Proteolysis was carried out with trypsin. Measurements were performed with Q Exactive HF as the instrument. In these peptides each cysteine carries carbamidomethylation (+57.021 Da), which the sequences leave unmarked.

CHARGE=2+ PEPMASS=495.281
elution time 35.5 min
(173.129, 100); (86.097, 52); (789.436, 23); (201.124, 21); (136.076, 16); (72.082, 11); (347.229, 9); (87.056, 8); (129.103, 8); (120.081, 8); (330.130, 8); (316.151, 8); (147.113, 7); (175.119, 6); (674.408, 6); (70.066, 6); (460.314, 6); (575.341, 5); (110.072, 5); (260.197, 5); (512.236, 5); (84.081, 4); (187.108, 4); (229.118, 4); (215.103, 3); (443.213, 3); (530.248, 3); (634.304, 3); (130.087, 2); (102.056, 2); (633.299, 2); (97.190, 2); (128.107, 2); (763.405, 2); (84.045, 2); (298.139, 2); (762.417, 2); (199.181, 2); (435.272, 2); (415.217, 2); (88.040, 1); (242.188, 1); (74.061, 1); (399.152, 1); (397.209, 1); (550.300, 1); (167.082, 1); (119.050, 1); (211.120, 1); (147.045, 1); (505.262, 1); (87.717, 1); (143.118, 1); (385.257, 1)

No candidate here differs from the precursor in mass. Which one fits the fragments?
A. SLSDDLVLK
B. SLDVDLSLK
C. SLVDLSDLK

Final answer: B, SLDVDLSLK.

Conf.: 99%
Annotated peaks: 173.129 is a2, 86.097 is imm. L/I, 789.436 is y7, 201.124 is b2, 72.082 is imm. V, 347.229 is y3, 129.103 is y1-H2O, 330.130 is int DVD, 316.151 is b3, 147.113 is y1, 674.408 is y6, 460.314 is y4, 575.341 is y5, 260.197 is y2, 512.236 is b5-H2O, 84.081 is imm. K-NH3, 187.108 is int DV-CO, 229.118 is int LD, 215.103 is int DV, 443.213 is int LDVD, 530.248 is b5, 130.087 is y1-NH3, 298.139 is b3-H2O, 415.217 is b4, 88.040 is imm. D, 242.188 is y2-H2O, 397.209 is b4-H2O